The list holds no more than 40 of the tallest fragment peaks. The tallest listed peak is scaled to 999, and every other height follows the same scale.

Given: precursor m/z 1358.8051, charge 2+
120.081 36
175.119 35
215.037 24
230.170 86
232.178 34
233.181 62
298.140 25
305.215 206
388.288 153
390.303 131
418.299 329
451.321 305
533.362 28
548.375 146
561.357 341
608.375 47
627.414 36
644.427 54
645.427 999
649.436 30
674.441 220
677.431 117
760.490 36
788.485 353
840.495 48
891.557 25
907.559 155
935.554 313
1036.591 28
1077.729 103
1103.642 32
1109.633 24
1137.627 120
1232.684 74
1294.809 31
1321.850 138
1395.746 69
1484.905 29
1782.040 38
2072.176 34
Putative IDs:
1) (tmtpro)-IE(me)INFPAEYPFK(tmtpro)PPK(tmtpro) | 90%
Modified residues: a TMTpro tag on the N-terminus, methylation on E2, a TMTpro tag on K12 and a TMTpro tag on K15
Molecular formula: C113[13C]21H205N21[15N]6O31
Monoisotopic mass: 2715.5821 Da
Precursor error: +5.0 ppm
Intensity explained: 86%
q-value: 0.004
Organism: Homo sapiens
Precursor neutral mass: 2715.596 Da
Stretches of unproven order: P6-A7, P10-F11
Peak labels: 120.081 is Imm-F; 298.140 is int. PAE; 305.215 is intact tag; 390.303 is a1; 418.299 is b1; 451.321 is y1; 533.362 is a2; 548.375 is y2; 561.357 is b2; 627.414 is y3-H2O; 645.427 is y3; 674.441 is b3; 677.431 is int. PFK(tmtpro); 760.490 is a4; 788.485 is b4; 840.495 is int. YPFK(tmtpro); 907.559 is a5; 935.554 is b5; 1036.591 is b12++; 1077.729 is y4; 1103.642 is b7; 1232.684 is b8; 1321.850 is y6; 1395.746 is b9; 1484.905 is y7; 1782.040 is y10; 2072.176 is b12

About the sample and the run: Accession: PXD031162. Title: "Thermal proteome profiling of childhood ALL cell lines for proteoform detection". The sample derives from Homo sapiens. Recorded for this sample: material: cells; health: childhood B cell precursor acute lymphoblastic leukemia; extract: soluble protein after heat treatment; fraction: 55. The proteins had been digested by trypsin. Which instrument and fragmentation? Q Exactive HF and HCD.